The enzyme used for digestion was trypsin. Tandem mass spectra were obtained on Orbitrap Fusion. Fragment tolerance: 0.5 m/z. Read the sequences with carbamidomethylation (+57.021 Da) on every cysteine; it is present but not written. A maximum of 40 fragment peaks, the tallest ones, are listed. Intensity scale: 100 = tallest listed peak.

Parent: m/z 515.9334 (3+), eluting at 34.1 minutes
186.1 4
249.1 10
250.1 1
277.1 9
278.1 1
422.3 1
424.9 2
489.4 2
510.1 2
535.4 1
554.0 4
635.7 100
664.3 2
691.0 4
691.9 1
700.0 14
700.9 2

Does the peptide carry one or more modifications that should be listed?
None.

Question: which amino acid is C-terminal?
Lysine [K].

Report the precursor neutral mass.
From (m/z − 1.00728) × 3 we get 1544.778 Da.

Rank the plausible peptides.
1. FEYEEALELFKK - almost certain, 99%

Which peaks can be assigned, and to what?
a2+ 249.1, b2+ 277.1, y10++ 635.7, y11-H2O++ 691.0, y11++ 700.0

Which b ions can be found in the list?
b2.

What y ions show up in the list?
y10 and y11.

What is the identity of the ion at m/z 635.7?
The peak at m/z 635.7 is assigned to y10++, which represents the last 10 residues (YEEALELFKK), charge 2+.